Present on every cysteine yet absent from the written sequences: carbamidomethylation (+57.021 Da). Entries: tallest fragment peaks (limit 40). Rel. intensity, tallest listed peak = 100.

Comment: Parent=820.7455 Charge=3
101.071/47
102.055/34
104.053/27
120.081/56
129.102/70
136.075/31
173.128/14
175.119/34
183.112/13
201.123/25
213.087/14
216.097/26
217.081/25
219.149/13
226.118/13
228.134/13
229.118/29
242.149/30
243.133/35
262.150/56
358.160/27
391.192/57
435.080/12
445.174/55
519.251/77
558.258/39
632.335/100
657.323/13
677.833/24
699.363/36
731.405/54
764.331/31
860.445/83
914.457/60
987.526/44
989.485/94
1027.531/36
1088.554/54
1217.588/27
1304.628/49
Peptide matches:
#1 KLENDVSQLQSEVEEVIQESR picked at isotope +1, 0.90
Elemental formula: C102H171N29O41; Calculated mass: 2458.2187 Da; Intensity explained: 71%; Protein match: Myosin-8 (MYH8, P13535)
Peak identities: 101.071 = immonium Q; 102.055 = immonium E; 175.119 = y1; 201.123 = internal EV-CO; 216.097 = internal SQ; 217.081 = internal SE; 229.118 = internal EV; 242.149 = internal QL; 243.133 = internal LE; 262.150 = y2; 358.160 = internal EVE; 391.192 = y3; 519.251 = y4; 632.335 = y5; 677.833 = b12-NH3++; 699.363 = b6; 731.405 = y6; 860.445 = y7; 914.457 = b8; 989.485 = y8; 1027.531 = b9; 1088.554 = y9; 1217.588 = y10; 1304.628 = y11

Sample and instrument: The sample was prepared from Homo sapiens. The digesting enzyme was trypsin. How were the ions fragmented? By HCD.